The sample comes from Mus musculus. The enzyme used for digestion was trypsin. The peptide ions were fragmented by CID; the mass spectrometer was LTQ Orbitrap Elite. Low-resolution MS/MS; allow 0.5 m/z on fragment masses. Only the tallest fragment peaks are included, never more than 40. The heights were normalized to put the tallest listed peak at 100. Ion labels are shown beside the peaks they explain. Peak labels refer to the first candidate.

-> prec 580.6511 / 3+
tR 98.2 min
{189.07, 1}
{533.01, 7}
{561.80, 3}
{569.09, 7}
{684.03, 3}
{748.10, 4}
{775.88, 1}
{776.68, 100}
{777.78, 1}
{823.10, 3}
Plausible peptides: not identified